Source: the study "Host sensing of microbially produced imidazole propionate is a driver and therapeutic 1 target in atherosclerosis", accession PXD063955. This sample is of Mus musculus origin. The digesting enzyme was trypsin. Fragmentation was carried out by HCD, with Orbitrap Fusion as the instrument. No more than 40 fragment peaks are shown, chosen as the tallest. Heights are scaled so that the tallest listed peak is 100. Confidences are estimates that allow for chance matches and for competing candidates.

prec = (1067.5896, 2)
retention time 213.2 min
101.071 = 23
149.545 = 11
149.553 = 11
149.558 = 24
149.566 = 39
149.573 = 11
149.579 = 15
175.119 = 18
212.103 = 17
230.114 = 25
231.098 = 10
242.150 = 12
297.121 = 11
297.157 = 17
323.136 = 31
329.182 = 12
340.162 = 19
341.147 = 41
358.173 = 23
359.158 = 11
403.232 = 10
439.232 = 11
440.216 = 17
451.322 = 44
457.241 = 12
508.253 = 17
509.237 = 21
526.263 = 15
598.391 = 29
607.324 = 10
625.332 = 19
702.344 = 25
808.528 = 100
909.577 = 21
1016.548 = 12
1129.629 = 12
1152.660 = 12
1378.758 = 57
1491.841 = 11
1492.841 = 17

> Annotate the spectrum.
{"451.322": "y(1) +K[TMTpro]", "598.391": "y(2) +F", "808.528": "y(4) +PL", "909.577": "y(5) +T", "1152.660": "y(8) +GGE", "1378.758": "y(10) +PE", "1491.841": "y(11) +L", "230.114": "b(2) +QT", "358.173": "b(3) +Q", "457.241": "b(4) +V", "212.103": "b(2)-H2O", "340.162": "b(3)-H2O", "341.147": "b(3)-NH3", "439.232": "b(4)-H2O", "440.216": "b(4)-NH3", "526.263": "b(5)-H2O", "625.332": "b(6)-H2O", "101.071": "a(1)", "231.098": "internal ET", "329.182": "internal TQV", "1492.841": "y(11) iso1"}

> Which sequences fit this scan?
QTQVSVLPEGGETPLFK[TMTpro]
Reliability: 99%